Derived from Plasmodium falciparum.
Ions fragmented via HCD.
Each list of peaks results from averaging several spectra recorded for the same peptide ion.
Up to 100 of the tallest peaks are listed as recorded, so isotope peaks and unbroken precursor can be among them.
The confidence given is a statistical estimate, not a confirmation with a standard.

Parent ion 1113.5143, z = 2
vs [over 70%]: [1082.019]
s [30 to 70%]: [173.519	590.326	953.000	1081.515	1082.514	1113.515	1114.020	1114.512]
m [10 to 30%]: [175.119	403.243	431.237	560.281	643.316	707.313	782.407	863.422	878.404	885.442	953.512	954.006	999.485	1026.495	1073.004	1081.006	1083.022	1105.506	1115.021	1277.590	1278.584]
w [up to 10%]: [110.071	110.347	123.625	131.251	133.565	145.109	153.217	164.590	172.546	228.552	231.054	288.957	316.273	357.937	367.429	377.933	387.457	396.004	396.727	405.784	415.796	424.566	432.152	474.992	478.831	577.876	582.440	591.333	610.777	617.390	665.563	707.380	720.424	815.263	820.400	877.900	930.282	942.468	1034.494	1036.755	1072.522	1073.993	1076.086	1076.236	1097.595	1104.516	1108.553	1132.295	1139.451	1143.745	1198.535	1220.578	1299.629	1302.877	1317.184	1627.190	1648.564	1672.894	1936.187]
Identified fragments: y1 +R = 175.12, y5 = 590.33, y8 +ASD = 863.42, y9 +Y = 1026.50, y12 +GGH = 1277.59, b3 +[iTRAQ4plex]-TGQ = 431.24, b4 +E = 560.28, b5 +M[Oxidation] = 707.31, b6 +I = 820.40, b5-CH4SO = 643.32, b7-CH4SO = 885.44, b8-CH4SO = 942.47, b9-CH4SO = 999.49, a3 = 403.24, p-CH4SO^2 = 1081.52, p-H2O^2 = 1104.52, p^2 = 1113.52, imm(H) = 110.07, intact tag = 145.11, y5 isotope = 591.33, p-CH4SO^2 isotope = 1082.02, p-CH4SO^2 2nd isotope = 1082.51, p-CH4SO^2 3rd isotope = 1083.02, p^2 isotope = 1114.02, p^2 2nd isotope = 1114.51, p^2 3rd isotope = 1115.02, y12 isotope = 1278.58
Candidate peptides:
1. [iTRAQ4plex]-TGQEM[Oxidation]IEGGHYASDNVTTR - 99%
Molecular formula: C88[13C]3H144N27[15N]O35S | Bond coverage: 9 of 18 | Stretches of unproven order: T1-Q3, G8-H10, A12-D14, N15-T18